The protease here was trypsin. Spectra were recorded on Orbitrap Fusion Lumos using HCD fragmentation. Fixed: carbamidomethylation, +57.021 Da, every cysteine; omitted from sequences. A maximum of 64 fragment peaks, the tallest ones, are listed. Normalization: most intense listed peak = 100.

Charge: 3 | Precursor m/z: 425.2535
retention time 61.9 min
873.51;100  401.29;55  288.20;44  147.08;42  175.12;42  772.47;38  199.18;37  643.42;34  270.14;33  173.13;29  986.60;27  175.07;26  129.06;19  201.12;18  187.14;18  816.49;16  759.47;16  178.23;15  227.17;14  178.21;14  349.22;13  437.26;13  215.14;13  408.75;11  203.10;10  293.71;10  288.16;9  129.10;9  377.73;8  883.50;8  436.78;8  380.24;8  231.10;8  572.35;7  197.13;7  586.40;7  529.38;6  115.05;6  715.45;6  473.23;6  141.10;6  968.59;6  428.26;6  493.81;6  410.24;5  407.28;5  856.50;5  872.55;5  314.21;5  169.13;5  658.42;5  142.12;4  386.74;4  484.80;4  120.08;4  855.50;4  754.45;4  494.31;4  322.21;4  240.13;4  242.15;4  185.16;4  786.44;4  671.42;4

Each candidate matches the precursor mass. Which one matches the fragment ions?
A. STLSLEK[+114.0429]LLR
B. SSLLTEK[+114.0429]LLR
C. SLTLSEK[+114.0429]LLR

Answer: B

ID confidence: near certain
Fragment annotation: 873.51 [y_6]; 401.29 [y_3]; 288.20 [y_2]; 147.08 [a_2]; 175.12 [y_1]; 772.47 [y_5]; 199.18 [LL-CO internal]; 643.42 [y_4]; 270.14 [b_3-H2O]; 173.13 [SL-CO internal]; 986.60 [y_7]; 175.07 [b_2]; 201.12 [SL internal]; 187.14 [LT-CO internal]; 227.17 [LL internal]; 437.26 [y_6²⁺]; 215.14 [LT internal]; 203.10 [TE-CO internal]; 288.16 [b_3]; 377.73 [y_5-H2O²⁺]; 231.10 [TE internal]; 197.13 [LT-H2O internal]; 473.23 [TEK[+114.0429] internal]; 968.59 [y_7-H2O]; 314.21 [SLL internal]; 386.74 [y_5²⁺]; 855.50 [y_6-H2O]; 754.45 [y_5-H2O]; 322.21 [y_4²⁺]